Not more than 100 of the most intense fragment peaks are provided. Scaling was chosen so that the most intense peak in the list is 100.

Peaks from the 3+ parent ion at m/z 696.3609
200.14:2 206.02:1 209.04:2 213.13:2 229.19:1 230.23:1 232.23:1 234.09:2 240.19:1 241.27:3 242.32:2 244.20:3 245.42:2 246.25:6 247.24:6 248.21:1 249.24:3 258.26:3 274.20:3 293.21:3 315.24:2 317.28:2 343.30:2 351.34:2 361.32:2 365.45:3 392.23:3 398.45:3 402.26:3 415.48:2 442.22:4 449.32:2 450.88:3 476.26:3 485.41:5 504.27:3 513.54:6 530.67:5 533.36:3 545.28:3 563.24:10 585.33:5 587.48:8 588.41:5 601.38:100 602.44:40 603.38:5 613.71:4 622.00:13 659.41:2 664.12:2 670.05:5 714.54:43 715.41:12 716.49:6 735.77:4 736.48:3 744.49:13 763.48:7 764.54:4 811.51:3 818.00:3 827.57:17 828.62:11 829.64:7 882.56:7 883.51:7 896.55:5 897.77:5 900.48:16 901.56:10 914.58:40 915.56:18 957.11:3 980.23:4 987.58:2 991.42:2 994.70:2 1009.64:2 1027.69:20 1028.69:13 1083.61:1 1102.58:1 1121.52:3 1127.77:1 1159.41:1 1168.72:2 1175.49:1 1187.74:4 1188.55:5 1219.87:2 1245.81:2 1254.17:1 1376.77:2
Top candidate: QYRDLSHC(+57.02)LSLLPISER
Match probability: 0.99
Calculated mass: 2086.0630 Da
Error: -1.0 ppm
Share of listed intensity explained: 66%
Cleavages seen: 10 of 16
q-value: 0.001
Order taken from the database: Y2-D4, L5-H7, I14-E16
Fragment assignments: b2-H2O at 274.20, b7 2+ at 450.88, y4 at 504.27, b4-H2O at 545.28, b4 at 563.24, b9 2+ at 587.48, y5 at 601.38, y5 13C at 602.44, b10-H2O 2+ at 622.00, b5-NH3 at 659.41, y6 at 714.54, y6 13C at 715.41, y7 at 827.57, y7 13C at 828.62, b7-H2O at 882.56, y8-H2O at 896.55, b7 at 900.48, b7 13C at 901.56, y8 at 914.58, y8 13C at 915.56, b16 2+ at 957.11, y16 2+ at 980.23, y9 at 1027.69, y9 13C at 1028.69, y10 at 1187.74

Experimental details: The sample was taken from Gallus gallus. Peptides were produced with trypsin as the protease. The mass spectrometer was LTQ Orbitrap Velos. Fragment masses are of low resolution, good to about 0.5 m/z.